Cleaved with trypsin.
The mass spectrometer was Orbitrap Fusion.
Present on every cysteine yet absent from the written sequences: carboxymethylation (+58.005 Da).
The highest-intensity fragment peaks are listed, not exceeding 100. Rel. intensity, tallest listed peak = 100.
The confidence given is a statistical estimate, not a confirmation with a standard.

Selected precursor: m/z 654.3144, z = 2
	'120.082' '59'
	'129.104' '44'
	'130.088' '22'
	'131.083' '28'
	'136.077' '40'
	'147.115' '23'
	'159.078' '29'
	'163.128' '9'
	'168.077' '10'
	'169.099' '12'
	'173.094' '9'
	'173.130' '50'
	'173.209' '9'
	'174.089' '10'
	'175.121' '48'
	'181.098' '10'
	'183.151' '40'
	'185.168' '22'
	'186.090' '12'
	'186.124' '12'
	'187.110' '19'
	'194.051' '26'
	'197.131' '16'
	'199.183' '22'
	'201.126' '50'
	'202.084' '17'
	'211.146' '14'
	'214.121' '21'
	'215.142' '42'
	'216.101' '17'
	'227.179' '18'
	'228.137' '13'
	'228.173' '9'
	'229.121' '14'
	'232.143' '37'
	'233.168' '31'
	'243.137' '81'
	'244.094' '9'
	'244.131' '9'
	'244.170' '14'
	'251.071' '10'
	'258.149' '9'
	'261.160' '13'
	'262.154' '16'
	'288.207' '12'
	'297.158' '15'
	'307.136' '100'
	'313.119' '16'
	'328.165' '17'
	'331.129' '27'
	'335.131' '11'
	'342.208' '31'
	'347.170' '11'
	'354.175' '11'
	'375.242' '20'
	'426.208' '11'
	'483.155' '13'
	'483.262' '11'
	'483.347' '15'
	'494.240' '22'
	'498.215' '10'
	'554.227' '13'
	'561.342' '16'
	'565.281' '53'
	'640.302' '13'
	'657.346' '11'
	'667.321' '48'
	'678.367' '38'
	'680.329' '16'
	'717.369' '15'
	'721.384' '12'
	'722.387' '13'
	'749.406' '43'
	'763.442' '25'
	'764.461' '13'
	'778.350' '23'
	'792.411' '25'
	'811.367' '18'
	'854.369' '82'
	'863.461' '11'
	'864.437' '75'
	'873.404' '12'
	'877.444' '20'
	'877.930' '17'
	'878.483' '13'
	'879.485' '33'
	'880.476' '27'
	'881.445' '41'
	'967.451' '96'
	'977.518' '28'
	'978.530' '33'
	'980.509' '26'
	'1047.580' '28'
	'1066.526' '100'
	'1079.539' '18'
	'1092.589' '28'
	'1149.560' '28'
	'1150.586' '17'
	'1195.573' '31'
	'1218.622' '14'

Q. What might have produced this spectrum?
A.
- SAGDLDALAFDGR [very strong, 99%]

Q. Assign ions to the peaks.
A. 864.437 is y8+ | 120.082 is imm F | 565.281 is y5+ | 175.121 is y1+ | 749.406 is y7+ | 678.367 is y6+ | 232.143 is y2+ | 978.530 is y9+ iso1 | 159.078 is b2+ | 131.083 is a2+ | 1149.560 is y11+ | 977.518 is y9+ | 331.129 is b4+ | 494.240 is y4+ | 216.101 is b3+ | 313.119 is b4-H2O+ | 426.208 is b5-H2O+ | 347.170 is y3+ | 244.094 is int. AGD

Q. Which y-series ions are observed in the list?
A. y1, y2, y3, y4, y5, y6, y7, y8, y9 and y11.